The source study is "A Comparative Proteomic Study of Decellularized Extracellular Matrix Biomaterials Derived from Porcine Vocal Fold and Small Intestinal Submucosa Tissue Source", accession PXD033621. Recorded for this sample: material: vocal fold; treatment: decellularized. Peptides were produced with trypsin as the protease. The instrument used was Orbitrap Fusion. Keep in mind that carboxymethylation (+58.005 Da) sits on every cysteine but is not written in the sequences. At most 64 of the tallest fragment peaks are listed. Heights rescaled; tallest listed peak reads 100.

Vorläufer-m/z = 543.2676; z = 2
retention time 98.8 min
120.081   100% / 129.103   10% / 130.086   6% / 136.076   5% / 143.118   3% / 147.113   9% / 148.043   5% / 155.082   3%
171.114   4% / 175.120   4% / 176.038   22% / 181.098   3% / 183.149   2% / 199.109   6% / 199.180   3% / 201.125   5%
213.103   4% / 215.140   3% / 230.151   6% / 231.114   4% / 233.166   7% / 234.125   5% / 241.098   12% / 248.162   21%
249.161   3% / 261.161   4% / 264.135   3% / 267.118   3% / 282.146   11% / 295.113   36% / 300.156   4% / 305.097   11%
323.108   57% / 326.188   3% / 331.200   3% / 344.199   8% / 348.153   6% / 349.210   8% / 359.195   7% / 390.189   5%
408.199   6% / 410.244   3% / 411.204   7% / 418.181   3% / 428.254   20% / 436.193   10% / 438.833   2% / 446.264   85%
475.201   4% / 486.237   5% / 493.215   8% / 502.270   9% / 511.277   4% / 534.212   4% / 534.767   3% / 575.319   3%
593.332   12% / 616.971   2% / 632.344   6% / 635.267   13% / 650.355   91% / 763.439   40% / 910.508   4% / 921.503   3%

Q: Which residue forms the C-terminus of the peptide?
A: Lysine, symbol K.

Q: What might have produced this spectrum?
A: [Formyl]-M[Oxidation]FLGFPTTK
Reliability: strong, 90%

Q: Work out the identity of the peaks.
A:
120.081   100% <imm F> / 129.103   10% <y1-18> / 130.086   6% <y1-17> / 136.076   5% <n/a> / 143.118   3% <internal-LG-28> / 147.113   9% <y1> / 148.043   5% <a1> / 155.082   3% <n/a>
171.114   4% <internal-LG> / 175.120   4% <n/a> / 176.038   22% <b1> / 181.098   3% <internal-PT-18> / 183.149   2% <n/a> / 199.109   6% <internal-PT> / 199.180   3% <n/a> / 201.125   5% <n/a>
213.103   4% <n/a> / 215.140   3% <n/a> / 230.151   6% <y2-18> / 231.114   4% <n/a> / 233.166   7% <internal-FL-28> / 234.125   5% <n/a> / 241.098   12% <n/a> / 248.162   21% <y2>
249.161   3% <n/a> / 261.161   4% <internal-FL> / 264.135   3% <n/a> / 267.118   3% <n/a> / 282.146   11% <internal-PTT-18> / 295.113   36% <a2> / 300.156   4% <internal-PTT> / 305.097   11% <b2-18>
323.108   57% <b2> / 326.188   3% <n/a> / 331.200   3% <y3-18> / 344.199   8% <n/a> / 348.153   6% <n/a> / 349.210   8% <y3> / 359.195   7% <n/a> / 390.189   5% <n/a>
408.199   6% <a3> / 410.244   3% <n/a> / 411.204   7% <n/a> / 418.181   3% <b3-18> / 428.254   20% <y4-18> / 436.193   10% <b3> / 438.833   2% <n/a> / 446.264   85% <y4>
475.201   4% <b4-18> / 486.237   5% <n/a> / 493.215   8% <b4> / 502.270   9% <n/a> / 511.277   4% <parent-64^2> / 534.212   4% <n/a> / 534.767   3% <n/a> / 575.319   3% <y5-18>
593.332   12% <y5> / 616.971   2% <n/a> / 632.344   6% <y6-18> / 635.267   13% <n/a> / 650.355   91% <y6> / 763.439   40% <y7> / 910.508   4% <y8> / 921.503   3% <n/a>

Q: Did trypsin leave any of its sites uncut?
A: No.

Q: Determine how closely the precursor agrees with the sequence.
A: A theoretical m/z of 543.2704 puts the error at -5.2 ppm.

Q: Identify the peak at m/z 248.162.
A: That peak, m/z 248.162, is y2: the last 2 residues (TK), charge 1+.